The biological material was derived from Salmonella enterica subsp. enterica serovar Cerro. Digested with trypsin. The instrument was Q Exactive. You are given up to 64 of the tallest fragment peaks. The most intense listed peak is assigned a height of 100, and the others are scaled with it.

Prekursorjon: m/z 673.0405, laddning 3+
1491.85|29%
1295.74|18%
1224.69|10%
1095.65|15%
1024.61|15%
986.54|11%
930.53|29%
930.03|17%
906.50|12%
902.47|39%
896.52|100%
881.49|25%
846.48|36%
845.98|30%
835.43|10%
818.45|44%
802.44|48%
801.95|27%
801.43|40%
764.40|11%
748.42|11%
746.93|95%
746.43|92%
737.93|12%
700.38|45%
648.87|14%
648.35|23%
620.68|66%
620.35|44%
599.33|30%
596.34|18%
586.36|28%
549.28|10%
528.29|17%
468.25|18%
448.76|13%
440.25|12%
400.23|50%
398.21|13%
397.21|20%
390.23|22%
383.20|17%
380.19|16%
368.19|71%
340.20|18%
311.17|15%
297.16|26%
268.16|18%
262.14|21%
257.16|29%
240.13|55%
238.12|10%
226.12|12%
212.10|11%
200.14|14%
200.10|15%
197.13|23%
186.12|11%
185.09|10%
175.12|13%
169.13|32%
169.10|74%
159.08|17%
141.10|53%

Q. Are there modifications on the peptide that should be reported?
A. No modifications to list.

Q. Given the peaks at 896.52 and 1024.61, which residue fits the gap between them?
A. The gap equals 128.09 and corresponds to lysine (K), which has a residue mass of 128.09.

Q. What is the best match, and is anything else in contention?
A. GTPAAQPVAEAKPVNPVKDK (prob. 99%)

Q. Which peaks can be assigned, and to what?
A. 262.14 -> y2, 390.23 -> y3, 586.36 -> y5, 896.52 -> y8, 448.76 -> y8++, 1024.61 -> y9, 1095.65 -> y10, 1224.69 -> y11, 1295.74 -> y12, 1491.85 -> y14, 746.43 -> y14++, 845.98 -> y16++, 881.49 -> y17++, 930.03 -> y18++, 620.35 -> y18+++, 159.08 -> b2, 398.21 -> b5, 440.25 -> y8-NH3++, 238.12 -> b3-H2O, 380.19 -> b5-H2O, 240.13 -> internal PAA, 268.16 -> internal PVA, 297.16 -> internal AQP, 311.17 -> internal PVN, 368.19 -> internal PAAQ, 397.21 -> internal PVAE, 468.25 -> internal PVAEA, 596.34 -> internal PVAEAK, 620.68 -> y18+++ 13C, 746.93 -> y14++ 13C, 846.48 -> y16++ 13C, 930.53 -> y18++ 13C